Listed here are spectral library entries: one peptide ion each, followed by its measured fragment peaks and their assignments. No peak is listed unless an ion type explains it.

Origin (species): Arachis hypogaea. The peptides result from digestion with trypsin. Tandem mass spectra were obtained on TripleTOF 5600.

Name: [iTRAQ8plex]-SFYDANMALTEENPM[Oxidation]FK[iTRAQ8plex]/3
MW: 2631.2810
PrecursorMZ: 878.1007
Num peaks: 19
136.077 45 Y immonium
305.212 45 cleaved tag
392.247 27 b(1)
451.322 53 y(1)
539.312 32 b(2)
598.385 35 y(2)
674.394 13 a(3)
681.424 12 y(3)-CH4SO
702.380 19 b(3)
745.414 19 y(3)
817.408 65 b(4)
842.469 60 y(4)
888.457 31 b(5)
892.522 16 y(5)-CH4SO
956.537 12 y(5)
1002.471 100 b(6)
1204.558 34 b(8)
1317.638 25 b(9)
1726.859 48 y(12)-H2O
Certainty: confident, 99%